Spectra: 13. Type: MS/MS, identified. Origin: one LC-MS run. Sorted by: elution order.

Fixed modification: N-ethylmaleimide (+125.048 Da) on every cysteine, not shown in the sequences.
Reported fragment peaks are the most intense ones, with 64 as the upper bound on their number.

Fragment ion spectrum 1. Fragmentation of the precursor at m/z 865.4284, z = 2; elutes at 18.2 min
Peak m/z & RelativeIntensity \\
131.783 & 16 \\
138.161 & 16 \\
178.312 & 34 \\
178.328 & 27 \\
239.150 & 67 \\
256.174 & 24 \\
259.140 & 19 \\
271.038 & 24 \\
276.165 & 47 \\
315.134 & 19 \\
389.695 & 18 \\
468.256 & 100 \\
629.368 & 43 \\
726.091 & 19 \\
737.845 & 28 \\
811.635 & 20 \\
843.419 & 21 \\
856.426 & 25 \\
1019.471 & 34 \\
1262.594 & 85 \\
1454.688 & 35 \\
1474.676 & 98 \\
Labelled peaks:
239.150	b2-17
256.174	b2
259.140	y2-17
276.165	y2
468.256	b4
737.845	y15^2
856.426	precursor-18^2
1019.471	y10
1262.594	y13
1454.688	b15
1474.676	y15
Candidates, best first:
1. VRPDATAGPTQGSSETR: 0.90
Matched intensity: 69%

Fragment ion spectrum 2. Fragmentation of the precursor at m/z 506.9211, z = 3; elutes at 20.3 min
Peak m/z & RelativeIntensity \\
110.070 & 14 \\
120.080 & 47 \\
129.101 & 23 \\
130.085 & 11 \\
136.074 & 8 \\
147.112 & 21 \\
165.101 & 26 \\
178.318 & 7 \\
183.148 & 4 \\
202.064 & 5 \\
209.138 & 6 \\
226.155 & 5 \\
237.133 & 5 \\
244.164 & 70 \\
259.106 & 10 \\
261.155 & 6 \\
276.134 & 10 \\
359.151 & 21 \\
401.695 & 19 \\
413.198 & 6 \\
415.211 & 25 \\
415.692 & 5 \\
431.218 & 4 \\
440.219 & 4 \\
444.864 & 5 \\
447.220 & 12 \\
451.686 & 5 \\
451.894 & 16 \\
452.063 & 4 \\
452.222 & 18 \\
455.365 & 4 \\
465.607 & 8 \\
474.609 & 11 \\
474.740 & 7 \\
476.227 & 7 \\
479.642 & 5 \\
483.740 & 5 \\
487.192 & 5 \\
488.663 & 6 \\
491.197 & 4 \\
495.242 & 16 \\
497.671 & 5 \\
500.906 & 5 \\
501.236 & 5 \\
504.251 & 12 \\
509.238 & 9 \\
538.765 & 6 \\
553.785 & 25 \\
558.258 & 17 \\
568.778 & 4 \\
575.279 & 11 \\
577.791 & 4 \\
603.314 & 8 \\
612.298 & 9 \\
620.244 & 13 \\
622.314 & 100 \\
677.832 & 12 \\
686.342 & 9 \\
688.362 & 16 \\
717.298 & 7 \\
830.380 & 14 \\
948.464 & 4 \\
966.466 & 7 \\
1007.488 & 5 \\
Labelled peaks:
110.070	imm H
120.080	imm F
129.101	y1-18
130.085	y1-17
147.112	y1
209.138	internal HV-28
237.133	internal HV
259.106	b2-17
276.134	b2
413.198	b3
415.211	y11^3
447.220	y8^2
452.222	y4
495.242	b4-17
501.236	precursor-17^3
504.251	y9^2
509.238	y5
553.785	y10^2
568.778	b10-18^2
577.791	b10^2
612.298	b11-18^2
622.314	y11^2
677.832	b12-18^2
686.342	y12^2
1007.488	y9
Candidates, best first:
1. FQHVNREVGSSMK: 0.99
Matched intensity: 52%

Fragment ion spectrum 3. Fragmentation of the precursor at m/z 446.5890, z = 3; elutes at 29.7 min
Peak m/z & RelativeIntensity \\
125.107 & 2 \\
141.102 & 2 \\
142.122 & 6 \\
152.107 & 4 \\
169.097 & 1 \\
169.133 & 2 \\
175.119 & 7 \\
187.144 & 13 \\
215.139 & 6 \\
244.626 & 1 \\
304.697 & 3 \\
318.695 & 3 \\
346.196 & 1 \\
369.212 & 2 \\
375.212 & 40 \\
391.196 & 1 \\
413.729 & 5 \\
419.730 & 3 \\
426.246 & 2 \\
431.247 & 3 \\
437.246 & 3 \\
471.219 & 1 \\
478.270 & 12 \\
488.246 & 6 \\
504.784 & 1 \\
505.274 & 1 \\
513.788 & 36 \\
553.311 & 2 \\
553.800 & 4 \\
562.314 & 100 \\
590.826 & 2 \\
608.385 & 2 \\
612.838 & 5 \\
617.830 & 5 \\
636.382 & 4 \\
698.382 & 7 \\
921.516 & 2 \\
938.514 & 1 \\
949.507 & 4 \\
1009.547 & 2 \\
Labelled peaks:
141.102	internal PA-28
169.097	internal PA
175.119	y1
187.144	a2
215.139	b2
244.626	y4^2
375.212	y10^3
391.196	y3
426.246	internal PATR
471.219	y4-17
478.270	y8^2
488.246	y4
504.784	y9-18^2
505.274	y9-17^2
513.788	y9^2
553.311	y10-18^2
553.800	y10-17^2
562.314	y10^2
612.838	y11^2
636.382	internal PATRPI
698.382	y6
1009.547	y9-17
Candidates, best first:
1. LTPATRPIPSER: 0.99
Matched intensity: 83%

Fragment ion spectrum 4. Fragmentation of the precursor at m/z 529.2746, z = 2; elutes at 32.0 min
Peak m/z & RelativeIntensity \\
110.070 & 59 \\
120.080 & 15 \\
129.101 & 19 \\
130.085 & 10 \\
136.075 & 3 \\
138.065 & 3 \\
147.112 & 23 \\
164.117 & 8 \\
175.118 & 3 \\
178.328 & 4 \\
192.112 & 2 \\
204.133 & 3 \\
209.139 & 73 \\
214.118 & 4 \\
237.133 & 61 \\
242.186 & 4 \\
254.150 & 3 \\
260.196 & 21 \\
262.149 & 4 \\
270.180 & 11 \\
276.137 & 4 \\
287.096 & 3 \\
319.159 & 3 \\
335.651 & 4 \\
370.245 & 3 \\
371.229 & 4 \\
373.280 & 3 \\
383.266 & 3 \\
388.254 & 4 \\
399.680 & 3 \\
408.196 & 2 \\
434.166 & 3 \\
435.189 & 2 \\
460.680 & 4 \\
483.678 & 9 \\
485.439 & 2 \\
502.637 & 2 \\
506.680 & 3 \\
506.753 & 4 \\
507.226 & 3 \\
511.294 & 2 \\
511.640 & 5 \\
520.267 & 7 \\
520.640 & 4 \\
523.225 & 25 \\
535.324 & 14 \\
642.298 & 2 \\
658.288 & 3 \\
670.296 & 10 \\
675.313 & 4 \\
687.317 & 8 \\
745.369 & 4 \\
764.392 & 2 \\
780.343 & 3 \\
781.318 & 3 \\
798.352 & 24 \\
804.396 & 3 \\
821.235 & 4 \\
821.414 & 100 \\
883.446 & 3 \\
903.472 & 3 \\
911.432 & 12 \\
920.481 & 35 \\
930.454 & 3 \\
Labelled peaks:
110.070	imm H
120.080	imm F
129.101	y1-18
130.085	y1-17
147.112	y1
209.139	a2
237.133	b2
242.186	y2-18
260.196	y2
287.096	internal GND
335.651	b6^2
370.245	y3-18
371.229	y3-17
388.254	y3
399.680	b7^2
408.196	b4
434.166	internal GNDF
520.267	precursor-18^2
523.225	b5
535.324	y4
642.298	a6
670.296	b6
764.392	y6
780.343	b7-18
781.318	b7-17
798.352	b7
804.396	y7-17
821.414	y7
883.446	a8
911.432	b8
920.481	y8
Candidates, best first:
1. HVGNDFQLK: 0.99
Matched intensity: 81%

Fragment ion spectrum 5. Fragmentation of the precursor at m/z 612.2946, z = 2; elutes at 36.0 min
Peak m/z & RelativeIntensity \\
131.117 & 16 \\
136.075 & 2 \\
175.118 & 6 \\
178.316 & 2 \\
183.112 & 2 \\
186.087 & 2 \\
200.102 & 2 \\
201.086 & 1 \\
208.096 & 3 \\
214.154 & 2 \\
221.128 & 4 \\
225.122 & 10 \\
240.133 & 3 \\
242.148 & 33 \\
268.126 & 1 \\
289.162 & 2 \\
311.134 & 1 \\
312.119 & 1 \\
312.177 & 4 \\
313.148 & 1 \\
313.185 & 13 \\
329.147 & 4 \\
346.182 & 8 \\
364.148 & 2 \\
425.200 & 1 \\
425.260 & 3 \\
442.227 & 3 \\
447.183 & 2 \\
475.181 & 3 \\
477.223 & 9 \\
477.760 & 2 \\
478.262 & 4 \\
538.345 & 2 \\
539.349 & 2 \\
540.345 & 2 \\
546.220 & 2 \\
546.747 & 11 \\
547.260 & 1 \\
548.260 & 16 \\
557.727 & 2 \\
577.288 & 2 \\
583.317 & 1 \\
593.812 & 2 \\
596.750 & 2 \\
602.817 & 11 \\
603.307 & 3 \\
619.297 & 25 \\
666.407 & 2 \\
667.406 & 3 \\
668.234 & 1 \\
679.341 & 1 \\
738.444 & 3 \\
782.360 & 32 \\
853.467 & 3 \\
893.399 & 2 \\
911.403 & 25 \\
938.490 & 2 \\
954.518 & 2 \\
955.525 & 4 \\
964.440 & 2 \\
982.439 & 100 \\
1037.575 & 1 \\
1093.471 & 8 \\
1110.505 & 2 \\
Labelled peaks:
136.075	imm Y
175.118	y1
200.102	internal QA
201.086	internal AE
214.154	a2
225.122	b2-17
242.148	b2
289.162	y3
311.134	internal QAE-18
313.185	b3
329.147	internal QAE
346.182	y4
364.148	internal AEY
425.200	b4-17
442.227	b4
477.223	y5
546.747	y11-18^2
548.260	y6
619.297	y7
782.360	y8
893.399	y9-18
911.403	y9
982.439	y10
1093.471	y11-17
1110.505	y11
Candidates, best first:
1. LQAEYAAMGGGR: 0.99
Matched intensity: 74%

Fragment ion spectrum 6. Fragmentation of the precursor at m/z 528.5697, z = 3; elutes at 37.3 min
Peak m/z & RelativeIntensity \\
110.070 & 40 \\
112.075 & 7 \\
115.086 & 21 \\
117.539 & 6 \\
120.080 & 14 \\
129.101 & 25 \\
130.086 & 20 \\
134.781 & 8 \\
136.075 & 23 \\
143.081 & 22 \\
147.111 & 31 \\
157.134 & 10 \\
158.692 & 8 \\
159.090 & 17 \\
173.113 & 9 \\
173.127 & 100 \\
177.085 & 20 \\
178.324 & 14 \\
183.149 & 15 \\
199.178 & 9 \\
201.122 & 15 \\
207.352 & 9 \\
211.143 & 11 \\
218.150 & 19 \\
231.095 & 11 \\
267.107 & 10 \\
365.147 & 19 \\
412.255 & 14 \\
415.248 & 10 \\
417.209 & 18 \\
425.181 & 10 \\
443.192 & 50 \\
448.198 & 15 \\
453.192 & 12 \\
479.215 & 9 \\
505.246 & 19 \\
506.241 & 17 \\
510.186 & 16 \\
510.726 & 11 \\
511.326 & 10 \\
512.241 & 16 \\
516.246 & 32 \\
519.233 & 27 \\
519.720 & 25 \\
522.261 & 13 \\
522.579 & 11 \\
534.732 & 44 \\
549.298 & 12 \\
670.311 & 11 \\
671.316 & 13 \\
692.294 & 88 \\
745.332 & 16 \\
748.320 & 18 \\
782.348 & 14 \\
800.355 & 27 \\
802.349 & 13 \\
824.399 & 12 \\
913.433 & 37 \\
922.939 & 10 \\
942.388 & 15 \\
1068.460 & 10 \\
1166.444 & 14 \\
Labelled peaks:
110.070	imm H
129.101	y1-18
130.086	y1-17
147.111	y1
159.090	imm W
173.127	a2
201.122	b2
218.150	y2
267.107	internal EH
448.198	y4
516.246	b4
519.233	y5
534.732	y10^2
692.294	y12^2
745.332	y7
782.348	b6
802.349	y8
1068.460	y10
Candidates, best first:
1. SLWEHEGPEADDAK: 0.99
Matched intensity: 44%

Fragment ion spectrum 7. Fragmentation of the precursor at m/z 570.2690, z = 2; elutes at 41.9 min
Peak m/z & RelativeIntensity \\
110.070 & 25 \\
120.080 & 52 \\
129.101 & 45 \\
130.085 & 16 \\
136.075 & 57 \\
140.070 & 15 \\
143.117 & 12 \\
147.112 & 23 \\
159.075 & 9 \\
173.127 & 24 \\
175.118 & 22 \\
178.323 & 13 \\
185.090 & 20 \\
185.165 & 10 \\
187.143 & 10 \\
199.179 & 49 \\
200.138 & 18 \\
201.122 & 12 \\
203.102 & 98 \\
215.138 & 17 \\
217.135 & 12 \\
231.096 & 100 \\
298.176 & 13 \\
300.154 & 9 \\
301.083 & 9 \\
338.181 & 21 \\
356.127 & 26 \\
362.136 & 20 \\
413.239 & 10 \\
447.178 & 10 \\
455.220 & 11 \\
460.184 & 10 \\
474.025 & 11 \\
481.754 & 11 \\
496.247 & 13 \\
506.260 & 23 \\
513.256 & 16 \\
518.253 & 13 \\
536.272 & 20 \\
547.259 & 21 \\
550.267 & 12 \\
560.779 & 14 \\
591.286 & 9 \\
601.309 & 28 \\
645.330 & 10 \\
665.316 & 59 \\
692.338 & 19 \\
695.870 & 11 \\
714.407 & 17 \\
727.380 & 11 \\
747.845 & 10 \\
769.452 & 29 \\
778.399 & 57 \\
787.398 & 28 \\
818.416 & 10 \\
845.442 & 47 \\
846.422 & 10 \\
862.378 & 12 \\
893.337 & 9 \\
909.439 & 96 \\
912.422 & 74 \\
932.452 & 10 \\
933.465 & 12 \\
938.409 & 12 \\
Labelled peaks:
129.101	y1-18
130.085	y1-17
147.112	y1
203.102	a2
231.096	b2
362.136	b3
455.220	y7^2
536.272	y4
665.316	y5
778.399	y6
845.442	y7-64
909.439	y7
Candidates, best first:
1. TEMIEEM(+15.99)LK: 0.99
Matched intensity: 39%

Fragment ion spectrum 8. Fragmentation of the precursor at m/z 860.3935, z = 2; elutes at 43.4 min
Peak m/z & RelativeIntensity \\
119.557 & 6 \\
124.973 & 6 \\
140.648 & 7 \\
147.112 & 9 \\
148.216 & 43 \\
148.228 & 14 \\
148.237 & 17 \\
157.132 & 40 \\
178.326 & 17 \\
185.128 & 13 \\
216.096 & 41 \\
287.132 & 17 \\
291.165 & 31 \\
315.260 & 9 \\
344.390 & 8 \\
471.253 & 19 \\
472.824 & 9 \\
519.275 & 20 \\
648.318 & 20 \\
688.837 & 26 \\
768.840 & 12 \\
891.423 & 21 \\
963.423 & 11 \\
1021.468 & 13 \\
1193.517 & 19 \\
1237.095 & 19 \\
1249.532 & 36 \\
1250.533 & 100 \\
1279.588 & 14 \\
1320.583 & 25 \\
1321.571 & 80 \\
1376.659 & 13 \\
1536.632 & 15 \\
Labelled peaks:
147.112	y1
157.132	a2
185.128	b2
287.132	internal SQA
291.165	y3
471.253	b5
519.275	y5
648.318	y6
891.423	y8
1249.532	y12
Candidates, best first:
1. AISQAGGDEGWEEVGSK: 0.99
Matched intensity: 30%

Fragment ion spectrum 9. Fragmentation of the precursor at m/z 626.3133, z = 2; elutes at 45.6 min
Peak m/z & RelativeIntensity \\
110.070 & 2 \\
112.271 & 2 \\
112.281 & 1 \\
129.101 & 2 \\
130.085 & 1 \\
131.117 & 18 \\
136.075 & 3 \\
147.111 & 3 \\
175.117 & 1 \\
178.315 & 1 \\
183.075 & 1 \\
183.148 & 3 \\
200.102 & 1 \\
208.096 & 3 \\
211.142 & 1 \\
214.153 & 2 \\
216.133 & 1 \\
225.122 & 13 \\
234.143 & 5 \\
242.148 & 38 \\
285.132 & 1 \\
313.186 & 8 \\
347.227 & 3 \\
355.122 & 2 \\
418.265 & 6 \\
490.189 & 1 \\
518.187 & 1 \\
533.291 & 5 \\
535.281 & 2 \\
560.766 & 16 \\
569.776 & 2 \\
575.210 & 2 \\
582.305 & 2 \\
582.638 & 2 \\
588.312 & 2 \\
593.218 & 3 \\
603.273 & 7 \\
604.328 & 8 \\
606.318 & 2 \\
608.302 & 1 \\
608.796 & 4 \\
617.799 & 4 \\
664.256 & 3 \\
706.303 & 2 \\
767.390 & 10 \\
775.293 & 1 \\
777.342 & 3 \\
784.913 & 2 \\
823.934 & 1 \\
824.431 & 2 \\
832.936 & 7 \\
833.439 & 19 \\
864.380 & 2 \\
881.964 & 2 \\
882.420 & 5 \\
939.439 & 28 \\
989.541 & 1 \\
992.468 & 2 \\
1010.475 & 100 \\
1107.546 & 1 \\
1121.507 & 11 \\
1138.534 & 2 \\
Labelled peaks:
129.101	y1-18
130.085	y1-17
136.075	imm Y
147.111	y1
200.102	internal QA
214.153	a2
216.133	y2-18
225.122	b2-17
234.143	y2
242.148	b2
313.186	b3
347.227	y3
418.265	y4
533.291	y5
560.766	y11-18^2
569.776	y11^2
604.328	y6
617.799	precursor-17^2
767.390	y7
882.420	y8
939.439	y9
992.468	y10-18
1010.475	y10
1121.507	y11-17
1138.534	y11
Candidates, best first:
1. LQAGDYADALSK: 0.99
Matched intensity: 71%

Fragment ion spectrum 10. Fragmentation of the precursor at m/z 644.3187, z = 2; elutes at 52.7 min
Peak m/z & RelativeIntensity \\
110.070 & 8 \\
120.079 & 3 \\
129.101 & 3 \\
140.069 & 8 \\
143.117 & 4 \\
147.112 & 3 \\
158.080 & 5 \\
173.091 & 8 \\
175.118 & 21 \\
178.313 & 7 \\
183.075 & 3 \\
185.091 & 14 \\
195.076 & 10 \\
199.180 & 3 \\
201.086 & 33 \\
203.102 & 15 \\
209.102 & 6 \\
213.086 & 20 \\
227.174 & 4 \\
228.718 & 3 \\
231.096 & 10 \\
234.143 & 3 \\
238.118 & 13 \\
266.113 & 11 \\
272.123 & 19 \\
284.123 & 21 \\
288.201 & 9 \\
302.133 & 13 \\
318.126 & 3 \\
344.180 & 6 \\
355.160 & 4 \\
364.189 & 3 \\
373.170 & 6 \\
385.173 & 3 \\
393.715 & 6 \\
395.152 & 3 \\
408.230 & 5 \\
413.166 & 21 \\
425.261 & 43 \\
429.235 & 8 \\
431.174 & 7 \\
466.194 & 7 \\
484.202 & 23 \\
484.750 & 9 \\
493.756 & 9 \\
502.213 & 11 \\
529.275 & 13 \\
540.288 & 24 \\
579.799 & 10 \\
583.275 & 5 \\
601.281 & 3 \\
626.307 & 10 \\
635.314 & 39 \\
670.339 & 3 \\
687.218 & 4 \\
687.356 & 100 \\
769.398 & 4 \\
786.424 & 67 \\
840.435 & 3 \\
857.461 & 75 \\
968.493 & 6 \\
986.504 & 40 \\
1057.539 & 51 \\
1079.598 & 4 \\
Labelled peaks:
110.070	imm H
120.079	imm F
173.091	internal TA
175.118	y1
183.075	internal AE-18
201.086	internal AE
203.102	a2
213.086	b2-18
231.096	b2
272.123	internal AEA
284.123	b3-18
288.201	y2
302.133	b3
344.180	y5^2
373.170	internal TAEA
393.715	y6^2
408.230	y3-17
413.166	b4-18
425.261	y3
429.235	y7^2
431.174	b4
484.202	b5-18
484.750	y8-18^2
493.756	y8^2
502.213	b5
529.275	y9^2
540.288	y4
579.799	y10^2
583.275	b6-18
601.281	b6
635.314	precursor-18^2
687.356	y5
769.398	y6-17
786.424	y6
840.435	y7-17
857.461	y7
968.493	y8-18
986.504	y8
1057.539	y9
Candidates, best first:
1. ETAEAVFDHLR: 0.99
Matched intensity: 85%

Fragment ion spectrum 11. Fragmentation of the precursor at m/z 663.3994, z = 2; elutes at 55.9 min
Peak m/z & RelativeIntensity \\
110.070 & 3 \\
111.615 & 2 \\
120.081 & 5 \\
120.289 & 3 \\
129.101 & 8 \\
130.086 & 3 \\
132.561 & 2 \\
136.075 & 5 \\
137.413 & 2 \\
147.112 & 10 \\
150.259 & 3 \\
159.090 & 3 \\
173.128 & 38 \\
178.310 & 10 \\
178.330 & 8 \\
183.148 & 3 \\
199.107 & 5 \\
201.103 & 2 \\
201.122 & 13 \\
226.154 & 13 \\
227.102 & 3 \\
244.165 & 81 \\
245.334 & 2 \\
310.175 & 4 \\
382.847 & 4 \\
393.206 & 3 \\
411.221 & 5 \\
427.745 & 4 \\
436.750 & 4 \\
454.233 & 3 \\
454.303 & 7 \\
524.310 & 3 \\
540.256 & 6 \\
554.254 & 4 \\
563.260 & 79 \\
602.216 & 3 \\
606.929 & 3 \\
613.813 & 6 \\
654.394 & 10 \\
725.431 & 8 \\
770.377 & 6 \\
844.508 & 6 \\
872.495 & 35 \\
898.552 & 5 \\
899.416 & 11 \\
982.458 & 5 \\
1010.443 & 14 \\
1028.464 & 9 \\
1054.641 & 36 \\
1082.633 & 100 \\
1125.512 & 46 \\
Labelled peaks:
120.081	imm F
129.101	y1-18
130.086	y1-17
147.112	y1
173.128	internal TV-28
201.122	internal TV
226.154	y2-18
244.165	y2
427.745	b8-18^2
436.750	b8^2
454.303	y4
654.394	precursor-18^2
725.431	b7
872.495	b8
898.552	y8
1054.641	y9
1082.633	b10
Candidates, best first:
1. ATVRPVTFPLPK: 0.99
Matched intensity: 58%

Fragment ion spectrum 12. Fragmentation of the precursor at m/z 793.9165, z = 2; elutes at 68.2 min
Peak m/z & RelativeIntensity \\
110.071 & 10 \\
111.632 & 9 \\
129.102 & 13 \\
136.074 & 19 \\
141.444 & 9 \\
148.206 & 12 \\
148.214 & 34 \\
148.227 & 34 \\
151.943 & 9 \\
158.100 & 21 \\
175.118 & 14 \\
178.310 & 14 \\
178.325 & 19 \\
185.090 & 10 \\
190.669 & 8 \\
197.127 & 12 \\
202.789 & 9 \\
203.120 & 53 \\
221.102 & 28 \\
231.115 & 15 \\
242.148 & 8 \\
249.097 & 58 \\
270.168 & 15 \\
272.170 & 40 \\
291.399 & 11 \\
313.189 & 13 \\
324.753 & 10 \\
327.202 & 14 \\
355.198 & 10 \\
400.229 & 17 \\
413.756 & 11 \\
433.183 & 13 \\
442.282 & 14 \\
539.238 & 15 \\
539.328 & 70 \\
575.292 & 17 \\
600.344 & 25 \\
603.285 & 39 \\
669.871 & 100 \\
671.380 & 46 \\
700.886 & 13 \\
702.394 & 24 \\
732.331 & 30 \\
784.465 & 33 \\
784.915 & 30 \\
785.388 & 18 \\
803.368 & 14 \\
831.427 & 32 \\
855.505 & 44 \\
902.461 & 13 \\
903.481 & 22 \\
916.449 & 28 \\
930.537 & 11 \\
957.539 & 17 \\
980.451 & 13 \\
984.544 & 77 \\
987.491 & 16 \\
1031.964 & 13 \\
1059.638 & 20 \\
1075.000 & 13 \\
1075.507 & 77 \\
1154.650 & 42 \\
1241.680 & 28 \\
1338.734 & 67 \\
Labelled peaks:
110.071	imm H
175.118	y1
185.090	internal PS
221.102	a2
242.148	internal LQ
249.097	b2
272.170	y2
355.198	internal PSGI
400.229	y3
433.183	b4
575.292	a6
600.344	y5
603.285	b6
669.871	y13^2
671.380	y6
732.331	b7
784.465	y7
784.915	precursor-18^2
803.368	b8
855.505	y8
916.449	b9
984.544	y9
987.491	b10
1154.650	y11
1241.680	y12
1338.734	y13
Candidates, best first:
1. (-17.03)-QHPSGIEALASLQPR: 0.99
Matched intensity: 53%

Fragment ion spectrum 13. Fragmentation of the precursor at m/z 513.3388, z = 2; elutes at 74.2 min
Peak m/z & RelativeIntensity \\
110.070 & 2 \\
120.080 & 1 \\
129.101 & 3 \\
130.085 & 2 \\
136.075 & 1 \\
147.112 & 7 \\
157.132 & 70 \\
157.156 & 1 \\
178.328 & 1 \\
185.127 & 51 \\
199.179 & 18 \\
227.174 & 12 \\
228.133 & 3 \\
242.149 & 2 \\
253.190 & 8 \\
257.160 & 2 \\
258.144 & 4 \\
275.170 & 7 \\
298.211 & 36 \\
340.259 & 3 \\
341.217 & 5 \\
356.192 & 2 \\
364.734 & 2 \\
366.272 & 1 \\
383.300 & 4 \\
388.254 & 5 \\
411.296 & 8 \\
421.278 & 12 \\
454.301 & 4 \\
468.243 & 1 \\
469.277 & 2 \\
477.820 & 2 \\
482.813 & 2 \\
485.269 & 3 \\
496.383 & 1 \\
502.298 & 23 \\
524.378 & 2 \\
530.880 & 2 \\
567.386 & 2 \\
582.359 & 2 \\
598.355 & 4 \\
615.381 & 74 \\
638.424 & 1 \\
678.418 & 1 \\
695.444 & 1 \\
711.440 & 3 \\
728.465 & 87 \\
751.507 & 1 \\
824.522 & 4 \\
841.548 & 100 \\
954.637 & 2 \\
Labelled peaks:
129.101	y1-18
130.085	y1-17
147.112	y1
157.132	a2
185.127	b2
199.179	internal LL-28
227.174	internal LL
228.133	internal LN
242.149	internal LQ
257.160	y2-18
258.144	y2-17
275.170	y2
298.211	b3
340.259	internal LLL
341.217	internal LLN
356.192	internal NLQ
364.734	y6^2
383.300	a4
388.254	y3
411.296	b4
421.278	y7^2
454.301	internal LLLN
469.277	internal LNLQ
477.820	y8^2
485.269	y4-17
496.383	a5
502.298	y4
524.378	b5
598.355	y5-17
615.381	y5
638.424	b6
711.440	y6-17
728.465	y6
751.507	b7
824.522	y7-17
841.548	y7
954.637	y8
Candidates, best first:
1. ALLLLNLQK: 0.99
Matched intensity: 95%

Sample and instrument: Species listed for the study: Yarrowia lipolytica and Rhodotorula toruloides. The sample: strain: IFO0880; material: cells; method: label-free data-dependent acquisition, Orbitrap Fusion Lumos. Proteolysis: trypsin. Tandem mass spectra were obtained by HCD.